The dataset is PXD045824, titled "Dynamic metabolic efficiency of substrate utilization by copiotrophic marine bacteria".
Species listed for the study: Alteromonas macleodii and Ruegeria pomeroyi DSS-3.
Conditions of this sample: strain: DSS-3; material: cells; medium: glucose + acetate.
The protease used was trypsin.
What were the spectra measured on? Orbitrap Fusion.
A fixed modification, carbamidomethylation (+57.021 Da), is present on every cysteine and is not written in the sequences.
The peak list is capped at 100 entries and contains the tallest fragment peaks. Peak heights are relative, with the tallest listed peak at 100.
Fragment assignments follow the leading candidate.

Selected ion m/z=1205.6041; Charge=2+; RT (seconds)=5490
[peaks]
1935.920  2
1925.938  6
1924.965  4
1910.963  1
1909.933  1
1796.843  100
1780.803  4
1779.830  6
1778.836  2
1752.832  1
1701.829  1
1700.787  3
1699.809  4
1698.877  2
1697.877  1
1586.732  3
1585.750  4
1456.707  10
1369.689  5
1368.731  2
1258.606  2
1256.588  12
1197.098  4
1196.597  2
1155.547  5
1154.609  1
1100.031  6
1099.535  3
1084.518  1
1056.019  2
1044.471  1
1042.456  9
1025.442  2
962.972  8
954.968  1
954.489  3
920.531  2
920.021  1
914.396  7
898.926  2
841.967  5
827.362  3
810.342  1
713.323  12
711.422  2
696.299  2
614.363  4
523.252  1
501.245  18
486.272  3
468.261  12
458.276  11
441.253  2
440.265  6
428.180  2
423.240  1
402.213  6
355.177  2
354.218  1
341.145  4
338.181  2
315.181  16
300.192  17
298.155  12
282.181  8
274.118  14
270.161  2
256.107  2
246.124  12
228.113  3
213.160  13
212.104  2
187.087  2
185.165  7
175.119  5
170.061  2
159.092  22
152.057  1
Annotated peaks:
175.119 y1 +R
338.181 y2 +Y
501.245 y3 +Y
713.323 y5 +PD
827.362 y6 +N
914.396 y7 +S
1042.456 y8 +Q
1155.547 y9 +I
1256.588 y10 +T
1369.689 y11 +I
1456.707 y12 +S
1585.750 y13 +E
1699.809 y14 +N
1796.843 y15 +P
898.926 y15^2+
1924.965 y16 +K
962.972 y16^2+
1056.019 y17^2+ +W
1099.535 y18^2+ +S
213.160 b2 +LV
300.192 b3 +S
486.272 b4 +W
614.363 b5 +K
711.422 b6 +P
954.489 b8 +NE
1154.609 b10 +SI
1368.731 b12 +TI
1697.877 b15 +QSN
1909.933 b17 +PD
696.299 y5-NH3
810.342 y6-NH3
1025.442 y8-NH3
1778.836 y15-H2O
1779.830 y15-NH3
282.181 b3-H2O
468.261 b4-H2O
185.165 a2
458.276 a4
1196.597 precursor-H2O^2+
1197.098 precursor-NH3^2+
212.104 int(PN)
246.124 int(SW-CO)
256.107 int(SW-H2O)
274.118 int(SW)
315.181 int(WK)
341.145 int(PNE)
402.213 int(SWK)
428.180 int(PNES)
159.092 imm W
1100.031 y18^2+ 13C
1698.877 b15 13C
Best candidate: LVSWKPNESITIQSNPDYYR (confidence 0.99)
PTMs: none
Formula: C109H164N28O34
Monoisotopic mass: 2409.1965 Da
Precursor mass error: -1.2 ppm
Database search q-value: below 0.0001
Source protein: Peptide/opine/nickel uptake family ABC transporter, periplasmic substrate-binding protein (SPO1543, Q5LT71)
Protein positions: 213-232
Protein's organism: Ruegeria pomeroyi
Observed mass: 2409.194 Da